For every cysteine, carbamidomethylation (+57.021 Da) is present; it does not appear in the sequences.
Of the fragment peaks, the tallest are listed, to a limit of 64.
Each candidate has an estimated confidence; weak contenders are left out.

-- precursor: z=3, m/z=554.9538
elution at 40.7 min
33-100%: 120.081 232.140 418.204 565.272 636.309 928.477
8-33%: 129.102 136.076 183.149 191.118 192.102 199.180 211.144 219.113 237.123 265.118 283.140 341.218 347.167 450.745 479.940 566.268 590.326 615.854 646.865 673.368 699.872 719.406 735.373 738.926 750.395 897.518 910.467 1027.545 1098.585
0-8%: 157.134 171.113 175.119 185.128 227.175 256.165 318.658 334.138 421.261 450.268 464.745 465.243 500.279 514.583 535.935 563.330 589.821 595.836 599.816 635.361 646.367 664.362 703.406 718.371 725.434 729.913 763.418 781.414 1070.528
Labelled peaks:
- y1 +R, 175.119
- y2 +G, 232.140
- y3 +D, 347.167
- y4 +A, 418.204
- y5 +F, 565.272
- y5^2+, 283.140
- y6 +A, 636.309
- y6^2+, 318.658
- y7 +V, 735.373
- y10 +STF, 1070.528
- y11^2+ +K, 599.816
- y13^2+ +SL, 699.872
- y14^2+ +T, 750.395
- b2 +YT, 265.118
- b7, 781.414
- b8 +F, 928.477
- b8^2+, 464.745
- b9 +V, 1027.545
- b10 +A, 1098.585
- b3-H2O, 334.138
- b8-H2O, 910.467
- a2, 237.123
- int(VA), 171.113
- int(AF-CO), 191.118
- int(AF), 219.113
- immonium F, 120.081
- immonium Y, 136.076
- b8^2+ M+1, 465.243
Best hit: YTSLKSTFVAFADGR [99%]
Modifications: none
Molecular formula: C76H115N19O23
Intensity explained: 67%
Cleavages seen: 12 of 14

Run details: Sample conditions: run type: standard. The peptide ions were fragmented by HCD. Sample: chemically synthesised peptides.